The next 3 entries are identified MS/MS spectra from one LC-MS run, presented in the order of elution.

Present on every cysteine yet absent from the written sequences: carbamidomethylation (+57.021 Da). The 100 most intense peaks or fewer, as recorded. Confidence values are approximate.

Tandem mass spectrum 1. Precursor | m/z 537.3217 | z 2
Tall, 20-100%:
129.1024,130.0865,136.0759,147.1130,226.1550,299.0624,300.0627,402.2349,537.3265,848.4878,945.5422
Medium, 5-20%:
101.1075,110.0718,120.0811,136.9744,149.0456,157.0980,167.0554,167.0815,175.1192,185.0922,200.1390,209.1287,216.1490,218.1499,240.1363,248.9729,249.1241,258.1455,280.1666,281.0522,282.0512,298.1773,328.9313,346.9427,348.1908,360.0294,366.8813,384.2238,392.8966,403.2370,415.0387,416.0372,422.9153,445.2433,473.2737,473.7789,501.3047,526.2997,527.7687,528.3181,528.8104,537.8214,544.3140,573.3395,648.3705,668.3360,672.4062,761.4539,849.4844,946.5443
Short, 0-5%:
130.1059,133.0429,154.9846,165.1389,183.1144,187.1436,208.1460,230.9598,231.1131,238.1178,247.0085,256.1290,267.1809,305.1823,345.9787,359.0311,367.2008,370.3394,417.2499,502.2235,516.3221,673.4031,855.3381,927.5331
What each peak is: 147.1130 = y1, 218.1499 = y2, 305.1823 = y3, 402.2349 = y4, 501.3047 = y5, 648.3705 = y6, 761.4539 = y7, 848.4878 = y8, 945.5422 = y9, 473.2737 = y9^2, 226.1550 = b2, 573.3395 = b5, 672.4062 = b6, 927.5331 = b9, 129.1024 = y1-18, 130.0865 = y1-17, 200.1390 = y2-18, 384.2238 = y4-18, 208.1460 = b2-18, 209.1287 = b2-17, 101.1075 = a1, 528.3181 = prec-18^2, 528.8104 = prec-17^2, 157.0980 = internal-PS-28, 167.0815 = internal-PS-18, 185.0922 = internal-PS, 238.1178 = internal-PSA-18, 256.1290 = internal-PSA, 280.1666 = internal-PSL-18, 298.1773 = internal-PSL, 348.1908 = internal-SLF, 445.2433 = internal-PSLF, 544.3140 = internal-PSLFV, 120.0811 = imm(F), 130.1059 = y1-18 M+1, 403.2370 = y4 M+1, 473.7789 = y9^2 M+1, 849.4844 = y8 M+1, 946.5443 = y9 M+1
Candidates, best first:
1. KPSLFVPSAK (prob. 0.99)
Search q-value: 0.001; From protein: Uncharacterized protein (H312_01878, A0A059F0M3); Residues whose order the peaks leave open: none

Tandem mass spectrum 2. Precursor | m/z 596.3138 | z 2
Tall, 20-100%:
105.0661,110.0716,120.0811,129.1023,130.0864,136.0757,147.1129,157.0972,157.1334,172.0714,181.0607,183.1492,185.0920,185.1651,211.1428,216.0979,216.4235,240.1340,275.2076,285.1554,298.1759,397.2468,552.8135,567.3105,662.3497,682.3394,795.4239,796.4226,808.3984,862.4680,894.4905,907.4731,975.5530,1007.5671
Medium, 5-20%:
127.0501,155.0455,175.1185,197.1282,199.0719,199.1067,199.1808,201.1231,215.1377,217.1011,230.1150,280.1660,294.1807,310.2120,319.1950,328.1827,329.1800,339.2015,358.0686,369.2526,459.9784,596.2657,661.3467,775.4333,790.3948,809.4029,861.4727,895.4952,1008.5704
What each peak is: 147.1129 = y1, 319.1950 = y3, 808.3984 = y8, 907.4731 = y9, 172.0714 = b2, 285.1554 = b3, 129.1023 = y1-18, 130.0864 = y1-17, 201.1231 = y2-17, 790.3948 = y8-18, 155.0455 = b2-17, 809.4029 = y8 M+1
Candidates, best first:
1. GNLVDSSSLTAK (prob. 0.90)
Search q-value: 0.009; From protein: Uncharacterized protein (H312_00609, A0A059F4S3); Residues whose order the peaks leave open: G1-N2, D5-L9, T10-A11

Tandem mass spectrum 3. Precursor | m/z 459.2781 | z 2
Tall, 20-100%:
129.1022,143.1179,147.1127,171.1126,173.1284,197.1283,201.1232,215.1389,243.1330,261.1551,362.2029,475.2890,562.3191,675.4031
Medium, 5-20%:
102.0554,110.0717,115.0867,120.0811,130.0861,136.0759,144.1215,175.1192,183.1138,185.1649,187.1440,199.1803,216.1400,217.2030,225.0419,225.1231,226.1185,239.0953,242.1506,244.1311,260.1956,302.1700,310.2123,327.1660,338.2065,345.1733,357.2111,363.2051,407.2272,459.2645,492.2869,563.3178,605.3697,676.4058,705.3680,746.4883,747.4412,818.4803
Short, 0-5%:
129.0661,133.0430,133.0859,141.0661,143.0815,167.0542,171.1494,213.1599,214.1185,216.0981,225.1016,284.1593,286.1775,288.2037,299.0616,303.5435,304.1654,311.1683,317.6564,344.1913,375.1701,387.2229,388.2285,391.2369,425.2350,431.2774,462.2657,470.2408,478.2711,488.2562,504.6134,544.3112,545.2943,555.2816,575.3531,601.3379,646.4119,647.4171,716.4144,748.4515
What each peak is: 147.1127 = y1, 260.1956 = y2, 391.2369 = y3, 492.2869 = y4, 605.3697 = y5, 747.4412 = y7, 818.4803 = y8, 171.1126 = b2, 242.1506 = b3, 129.1022 = y1-18, 130.0861 = y1-17, 143.1179 = a2, 214.1185 = internal-AAA, 286.1775 = internal-AIT, 357.2111 = internal-AAIT, 459.2645 = internal-ITMI, 144.1215 = a2 M+1, 748.4515 = y7 M+1
Candidates, best first:
1. VAAAITMIK (prob. 0.99)
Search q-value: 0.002; From protein: 40S ribosomal protein S18 (H312_02434, A0A059EZM4); Residues whose order the peaks leave open: none

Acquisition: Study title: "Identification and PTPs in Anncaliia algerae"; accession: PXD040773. Sample source (organism): Anncaliia algerae. Recorded for this sample: material: purified polar tubes from germinated spores; extract: 2.5% SDS extract. The protein sample was treated with trypsin for digestion. Run on Q Exactive HF, fragmented with HCD.